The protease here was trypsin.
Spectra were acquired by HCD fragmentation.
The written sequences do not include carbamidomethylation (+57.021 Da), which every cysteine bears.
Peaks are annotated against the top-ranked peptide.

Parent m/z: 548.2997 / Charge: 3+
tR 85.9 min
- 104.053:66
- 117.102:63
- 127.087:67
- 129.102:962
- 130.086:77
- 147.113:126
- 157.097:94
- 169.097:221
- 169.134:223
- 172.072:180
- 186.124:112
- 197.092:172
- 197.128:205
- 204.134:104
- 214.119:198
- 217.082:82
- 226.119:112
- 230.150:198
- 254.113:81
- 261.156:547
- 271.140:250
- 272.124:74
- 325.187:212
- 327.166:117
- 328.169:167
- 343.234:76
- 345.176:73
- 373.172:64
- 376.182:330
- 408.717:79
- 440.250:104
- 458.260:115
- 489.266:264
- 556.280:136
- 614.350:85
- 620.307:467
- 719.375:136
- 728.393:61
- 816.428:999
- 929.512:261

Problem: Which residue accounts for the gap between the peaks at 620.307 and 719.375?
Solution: The match is valine (V): gap 99.068, residue mass 99.068.

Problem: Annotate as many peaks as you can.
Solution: M immonium (104.053), y1-H2O (129.102), y1-NH3 (130.086), y1 (147.113), int GV (157.097), int PV-CO (169.134), int NG (172.072), a2 (186.124), b2-NH3 (197.092), int PV (197.128), y2 (204.134), b2 (214.119), int DT (217.082), int TK (230.150), b3-NH3 (254.113), y3 (261.156), b3 (271.140), int GVD (272.124), int DTK-H2O (327.166), int PVM (328.169), int TKL (343.234), int DTK (345.176), int GVDT (373.172), y4 (376.182), y8 2+ (408.717), int DTKL (458.260), y5 (489.266), int PVMLD (556.280), y6 (620.307), y7 (719.375), y8 (816.428), y9 (929.512)

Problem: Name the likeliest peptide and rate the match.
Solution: VNGVDTKLPVMLDGGK, probability 99%

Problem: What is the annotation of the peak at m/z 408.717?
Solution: The peak at m/z 408.717 is assigned to y8 2+, which represents the last 8 residues (PVMLDGGK), charge 2+.

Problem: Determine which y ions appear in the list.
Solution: y1, y2, y3, y4, y5, y6, y7, y8 and y9.

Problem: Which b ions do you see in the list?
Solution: b2 and b3.